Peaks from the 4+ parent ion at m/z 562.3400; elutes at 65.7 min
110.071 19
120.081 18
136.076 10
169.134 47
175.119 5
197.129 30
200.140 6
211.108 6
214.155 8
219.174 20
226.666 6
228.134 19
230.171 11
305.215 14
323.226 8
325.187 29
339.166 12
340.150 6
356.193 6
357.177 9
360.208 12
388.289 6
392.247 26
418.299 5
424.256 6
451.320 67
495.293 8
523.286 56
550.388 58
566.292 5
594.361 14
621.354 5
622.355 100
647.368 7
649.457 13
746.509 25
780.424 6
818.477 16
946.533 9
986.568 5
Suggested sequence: [TMTpro]-SMVPVQVQLDVPVVK[TMTpro]
Confidence: secure, 99%
Formula: C90[13C]14H178N20[15N]4O27S; Precursor error: -2.5 ppm; Matched intensity: 76%; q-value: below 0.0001; Protein match: Regulator of chromosome condensation (RCC1, P18754); Location: 162-176; Species: Homo sapiens; Observed mass: 2245.331 Da; Order not fixed by the main ion series: P4-V5, V7-V11
Interpreted peaks: 169.134 = internal VP-CO; 197.129 = internal VP; 200.140 = internal VQ-CO; 228.134 = internal VQ; 305.215 = cleaved tag; 325.187 = internal PVQ; 356.193 = internal QVQ; 357.177 = internal QLD; 392.247 = b1; 424.256 = internal VPVQ; 451.320 = y1; 495.293 = a2; 523.286 = b2; 550.388 = y2; 594.361 = a3; 622.355 = b3; 649.457 = y3; 746.509 = y4; 818.477 = b5; 946.533 = b6

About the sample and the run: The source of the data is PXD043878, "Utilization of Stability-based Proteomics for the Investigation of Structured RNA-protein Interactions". Source species: Homo sapiens. The sample: strain: LNCaP; material: nuclear lysate. Digestion was done with trypsin. Precursors were fragmented using HCD; instrument: Orbitrap Exploris 480.